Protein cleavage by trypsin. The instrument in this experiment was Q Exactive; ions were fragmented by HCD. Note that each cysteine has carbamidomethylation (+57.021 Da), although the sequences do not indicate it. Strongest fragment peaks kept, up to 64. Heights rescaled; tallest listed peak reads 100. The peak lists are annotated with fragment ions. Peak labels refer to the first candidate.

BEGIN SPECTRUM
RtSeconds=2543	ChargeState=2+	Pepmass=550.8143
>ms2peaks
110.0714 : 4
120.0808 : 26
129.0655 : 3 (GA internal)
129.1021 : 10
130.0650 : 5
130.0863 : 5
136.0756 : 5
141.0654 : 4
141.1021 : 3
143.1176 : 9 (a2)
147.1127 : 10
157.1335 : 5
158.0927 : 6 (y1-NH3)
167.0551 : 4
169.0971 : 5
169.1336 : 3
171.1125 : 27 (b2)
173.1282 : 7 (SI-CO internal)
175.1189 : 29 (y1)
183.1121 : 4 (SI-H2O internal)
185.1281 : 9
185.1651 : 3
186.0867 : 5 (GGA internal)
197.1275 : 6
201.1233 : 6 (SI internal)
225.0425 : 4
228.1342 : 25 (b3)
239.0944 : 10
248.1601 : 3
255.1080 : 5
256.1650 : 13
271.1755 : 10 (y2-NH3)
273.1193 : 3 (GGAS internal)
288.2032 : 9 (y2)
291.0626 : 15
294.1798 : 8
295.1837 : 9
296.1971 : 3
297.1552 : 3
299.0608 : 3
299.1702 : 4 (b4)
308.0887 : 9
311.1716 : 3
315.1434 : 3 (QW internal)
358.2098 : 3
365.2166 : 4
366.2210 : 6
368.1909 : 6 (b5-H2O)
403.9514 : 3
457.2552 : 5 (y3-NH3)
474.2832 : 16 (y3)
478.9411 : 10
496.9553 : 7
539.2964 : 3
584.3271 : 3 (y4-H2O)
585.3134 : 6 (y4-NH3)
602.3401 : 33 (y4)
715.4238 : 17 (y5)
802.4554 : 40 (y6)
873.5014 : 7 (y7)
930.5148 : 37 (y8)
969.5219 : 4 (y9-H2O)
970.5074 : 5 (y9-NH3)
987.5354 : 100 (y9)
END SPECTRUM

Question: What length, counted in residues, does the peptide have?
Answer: 10 residues in total.

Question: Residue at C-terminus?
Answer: That is arginine (R).

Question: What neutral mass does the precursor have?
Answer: The neutral mass is 1099.614 Da, from (m/z − 1.00728) × 2.

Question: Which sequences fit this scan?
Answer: {"IGGASIQWLR": "99%"}